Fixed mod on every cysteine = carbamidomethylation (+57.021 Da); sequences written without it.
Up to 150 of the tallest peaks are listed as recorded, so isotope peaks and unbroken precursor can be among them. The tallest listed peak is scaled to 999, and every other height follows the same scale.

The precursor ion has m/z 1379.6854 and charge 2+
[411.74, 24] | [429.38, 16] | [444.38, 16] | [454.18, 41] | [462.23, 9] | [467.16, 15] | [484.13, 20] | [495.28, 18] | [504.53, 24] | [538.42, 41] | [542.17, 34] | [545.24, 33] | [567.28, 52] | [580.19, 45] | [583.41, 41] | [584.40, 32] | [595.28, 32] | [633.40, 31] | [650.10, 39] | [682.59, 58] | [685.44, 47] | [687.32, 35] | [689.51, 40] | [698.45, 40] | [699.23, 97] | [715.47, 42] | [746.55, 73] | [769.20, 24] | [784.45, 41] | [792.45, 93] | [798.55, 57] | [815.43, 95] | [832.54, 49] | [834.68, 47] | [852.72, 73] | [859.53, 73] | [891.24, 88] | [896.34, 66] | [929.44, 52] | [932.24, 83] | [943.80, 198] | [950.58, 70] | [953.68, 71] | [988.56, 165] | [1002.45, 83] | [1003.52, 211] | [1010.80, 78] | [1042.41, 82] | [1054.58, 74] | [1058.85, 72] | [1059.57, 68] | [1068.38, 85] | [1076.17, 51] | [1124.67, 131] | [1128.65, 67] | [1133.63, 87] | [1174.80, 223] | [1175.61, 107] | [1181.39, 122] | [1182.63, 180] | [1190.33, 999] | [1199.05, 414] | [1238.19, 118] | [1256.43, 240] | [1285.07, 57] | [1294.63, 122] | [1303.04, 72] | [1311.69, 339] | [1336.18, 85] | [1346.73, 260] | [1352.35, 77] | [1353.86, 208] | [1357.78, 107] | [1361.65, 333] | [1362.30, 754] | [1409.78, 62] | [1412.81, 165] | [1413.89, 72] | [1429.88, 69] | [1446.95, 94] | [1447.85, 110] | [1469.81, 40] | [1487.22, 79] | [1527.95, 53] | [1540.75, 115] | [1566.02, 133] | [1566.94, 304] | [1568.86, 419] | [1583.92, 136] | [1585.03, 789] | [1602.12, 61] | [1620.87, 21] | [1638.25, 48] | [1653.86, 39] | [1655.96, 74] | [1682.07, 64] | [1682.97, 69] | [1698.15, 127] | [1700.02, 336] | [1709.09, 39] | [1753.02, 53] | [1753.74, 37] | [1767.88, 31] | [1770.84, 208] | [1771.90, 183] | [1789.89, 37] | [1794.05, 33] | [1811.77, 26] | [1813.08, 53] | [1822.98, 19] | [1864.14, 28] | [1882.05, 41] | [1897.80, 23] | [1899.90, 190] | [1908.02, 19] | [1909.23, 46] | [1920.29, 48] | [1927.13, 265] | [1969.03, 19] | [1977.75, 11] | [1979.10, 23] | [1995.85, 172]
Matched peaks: {"429.38": "y4-H2O", "504.53": "y5", "689.51": "y7", "746.55": "y8", "815.43": "b7-NH3", "832.54": "b7", "859.53": "y9", "929.44": "b8-NH3", "988.56": "y10", "1042.41": "b9-NH3", "1059.57": "b9", "1174.80": "b10", "1175.61": "b10 iso1", "1199.05": "y23++", "1294.63": "b11-NH3", "1311.69": "b11", "1346.73": "y14", "1412.81": "b12", "1413.89": "b12 iso1", "1429.88": "y15-H2O", "1447.85": "y15", "1469.81": "b13", "1540.75": "a14", "1568.86": "b14", "1585.03": "y16", "1655.96": "b15", "1682.07": "y17-H2O", "1700.02": "y17", "1753.02": "b16-H2O", "1753.74": "b16-NH3", "1770.84": "b16", "1771.90": "b16 iso1", "1813.08": "y18", "1882.05": "b17-H2O", "1899.90": "b17", "1927.13": "y19", "1995.85": "b18-NH3"}
ID: FVDNNEINIDHTGVSDELGGQGVGK(+8.01)K(+8.01)
Assignment confidence: 0.99
PTMs: a heavy SILAC label on K25 and a heavy SILAC label on K26 | Matched intensity: 42% | Bond coverage: 15 of 25 | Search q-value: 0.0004 | Protein: Acetyltransferase, GNAT family protein (NWMN_2419, A0A0H3KAG0) | Location: 33-58 | Protein's organism: Staphylococcus aureus | Precursor neutral mass: 2757.356 Da | Order not shown by the fragments: F1-D3, N4-I7, G20-Q21, G22-K26

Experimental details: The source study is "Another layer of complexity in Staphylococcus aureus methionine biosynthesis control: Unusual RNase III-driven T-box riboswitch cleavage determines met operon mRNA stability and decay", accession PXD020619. Species: Staphylococcus aureus subsp. aureus str. Newman. Sample conditions: strain: Newman; material: cells; medium: chemically defined medium without methionine; treatment: methionine addition after methionine deprivation; dose: 10 mM methionine. Proteins were cut into peptides with trypsin. Fragments were measured at unit resolution, so match them within 0.5 m/z.